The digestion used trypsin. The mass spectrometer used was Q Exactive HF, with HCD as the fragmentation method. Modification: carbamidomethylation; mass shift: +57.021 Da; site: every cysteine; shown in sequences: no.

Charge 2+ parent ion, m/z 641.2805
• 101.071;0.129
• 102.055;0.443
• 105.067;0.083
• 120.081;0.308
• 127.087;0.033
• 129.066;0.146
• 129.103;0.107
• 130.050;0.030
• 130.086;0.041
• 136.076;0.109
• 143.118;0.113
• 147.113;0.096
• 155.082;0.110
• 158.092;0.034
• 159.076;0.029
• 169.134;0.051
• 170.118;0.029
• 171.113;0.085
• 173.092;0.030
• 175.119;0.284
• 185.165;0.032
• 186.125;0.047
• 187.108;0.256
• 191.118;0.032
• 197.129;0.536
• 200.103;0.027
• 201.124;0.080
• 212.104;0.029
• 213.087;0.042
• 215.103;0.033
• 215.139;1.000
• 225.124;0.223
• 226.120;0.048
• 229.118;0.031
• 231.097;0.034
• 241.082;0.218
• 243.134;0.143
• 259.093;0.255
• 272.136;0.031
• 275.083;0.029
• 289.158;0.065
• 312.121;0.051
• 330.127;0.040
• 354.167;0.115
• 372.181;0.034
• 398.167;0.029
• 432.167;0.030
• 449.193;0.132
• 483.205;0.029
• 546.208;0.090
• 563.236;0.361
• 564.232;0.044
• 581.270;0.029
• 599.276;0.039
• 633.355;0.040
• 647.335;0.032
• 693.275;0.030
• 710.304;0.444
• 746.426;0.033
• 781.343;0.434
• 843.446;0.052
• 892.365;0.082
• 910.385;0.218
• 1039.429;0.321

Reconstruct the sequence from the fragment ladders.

A precursor at m/z 641.2805 with charge 2+ means a neutral mass of 1280.546 Da.

y ladder from the C-terminus, baseline water + proton = 19.018:
y1 175.119: +156.101 = R
y3 449.193: +274.074 = a gap that could be C(+57.02) + N
y4 563.236: +114.043 = N
y5 710.304: +147.068 = F
y6 781.343: +71.039 = A
y7 910.385: +129.042 = E
y8 1039.429: +129.044 = E
The last y ion falls 242.12 short of MH+, which corresponds to a gap that could be E + L/I, or K + N

The b ions, taken from the N-terminus, build up from a proton (1.007):
b2 243.134: +242.127 = a gap that could be E + L/I, or K + N
b3 372.181: +129.047 = E

Sequence with mass gaps: <gap 242.127>EEAFN<gap 274.074>R.

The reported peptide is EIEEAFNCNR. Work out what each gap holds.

Gap 242.127 -> EI (242.127)
Gap 274.074 -> C(+57.02)N (274.074)
Calculated mass 1280.546 Da; observed 1280.546 Da.

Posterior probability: 0.99
Peak annotations: 175.119 = y1 | 449.193 = y3 | 563.236 = y4 | 710.304 = y5 | 781.343 = y6 | 910.385 = y7 | 1039.429 = y8 | 243.134 = b2 | 372.181 = b3 | 158.092 = y1-NH3 | 272.136 = y2-NH3 | 432.167 = y3-NH3 | 546.208 = y4-NH3 | 693.275 = y5-NH3 | 225.124 = b2-H2O | 354.167 = b3-H2O | 483.205 = b4-H2O | 102.055 = a1 | 215.139 = a2 | 231.097 = int EE-CO | 241.082 = int EE-H2O | 259.093 = int EE | 275.083 = int NC | 312.121 = int EEA-H2O | 330.127 = int EEA | 120.081 = imm F